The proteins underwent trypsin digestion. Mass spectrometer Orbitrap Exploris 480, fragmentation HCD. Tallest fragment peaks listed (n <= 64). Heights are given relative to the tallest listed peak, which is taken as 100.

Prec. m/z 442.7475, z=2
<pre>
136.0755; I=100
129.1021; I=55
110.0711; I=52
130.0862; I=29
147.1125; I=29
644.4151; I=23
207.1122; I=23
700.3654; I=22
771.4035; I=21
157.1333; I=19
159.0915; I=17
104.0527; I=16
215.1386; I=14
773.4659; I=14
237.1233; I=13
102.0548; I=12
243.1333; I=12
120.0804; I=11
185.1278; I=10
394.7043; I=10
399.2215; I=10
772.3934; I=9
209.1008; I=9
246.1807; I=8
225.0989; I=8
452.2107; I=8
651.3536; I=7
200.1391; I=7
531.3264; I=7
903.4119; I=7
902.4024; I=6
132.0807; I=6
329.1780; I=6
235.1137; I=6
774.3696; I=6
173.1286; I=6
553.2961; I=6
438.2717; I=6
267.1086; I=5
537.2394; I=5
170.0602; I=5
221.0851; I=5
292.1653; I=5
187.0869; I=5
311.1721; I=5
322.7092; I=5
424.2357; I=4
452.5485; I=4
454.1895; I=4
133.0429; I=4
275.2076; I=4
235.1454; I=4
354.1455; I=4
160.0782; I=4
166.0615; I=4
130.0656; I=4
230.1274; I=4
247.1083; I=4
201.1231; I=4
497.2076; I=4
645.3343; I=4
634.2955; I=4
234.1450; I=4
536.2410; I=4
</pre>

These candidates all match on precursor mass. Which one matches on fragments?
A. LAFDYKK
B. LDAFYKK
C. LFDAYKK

Choose A, LAFDYKK. b and y ions matched to peaks: 7 for A, 4 for B and 4 for C.

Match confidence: 0.99
Ion assignments:
Imm-F	120.0804
y1-H2O	129.1021
y1-NH3	130.0862
Imm-Y	136.0755
y1	147.1125
a2	157.1333
b2	185.1278
y2	275.2076
y3	438.2717
y4	553.2961
y5	700.3654
y6	771.4035